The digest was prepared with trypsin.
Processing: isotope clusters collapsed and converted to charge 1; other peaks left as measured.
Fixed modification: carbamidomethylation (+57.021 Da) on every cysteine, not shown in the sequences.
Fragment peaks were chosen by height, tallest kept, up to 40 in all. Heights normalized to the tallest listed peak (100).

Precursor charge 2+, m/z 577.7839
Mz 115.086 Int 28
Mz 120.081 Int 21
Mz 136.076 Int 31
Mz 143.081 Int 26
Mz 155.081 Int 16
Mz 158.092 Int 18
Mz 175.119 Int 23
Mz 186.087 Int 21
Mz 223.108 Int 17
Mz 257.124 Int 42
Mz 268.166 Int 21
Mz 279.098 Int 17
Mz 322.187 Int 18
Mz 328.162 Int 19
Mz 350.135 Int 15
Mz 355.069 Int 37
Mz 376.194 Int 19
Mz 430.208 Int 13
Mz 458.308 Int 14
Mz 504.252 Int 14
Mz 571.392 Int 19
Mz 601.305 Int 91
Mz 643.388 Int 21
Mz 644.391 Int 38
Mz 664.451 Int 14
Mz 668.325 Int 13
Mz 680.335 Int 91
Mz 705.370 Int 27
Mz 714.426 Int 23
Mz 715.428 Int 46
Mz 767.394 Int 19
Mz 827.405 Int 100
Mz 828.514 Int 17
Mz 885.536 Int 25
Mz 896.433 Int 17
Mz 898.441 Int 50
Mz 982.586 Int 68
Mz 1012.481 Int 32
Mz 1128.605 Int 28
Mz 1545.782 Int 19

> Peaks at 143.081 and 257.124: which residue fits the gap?
With a residue mass of 114.043, asparagine (N) matches the gap of 114.043.

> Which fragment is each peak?
175.119 -> y1 | 322.187 -> y2 | 680.335 -> y5 | 827.405 -> y6 | 898.441 -> y7 | 1012.481 -> y8 | 143.081 -> b2 | 257.124 -> b3 | 328.162 -> b4 | 158.092 -> y1-NH3 | 115.086 -> a2 | 120.081 -> immonium F

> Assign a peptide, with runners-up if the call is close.
AANAFTQEFR
Probability correct: 99%

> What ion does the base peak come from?
Ion y6 is the peak at m/z 827.405: the last 6 residues (FTQEFR), charge 1+.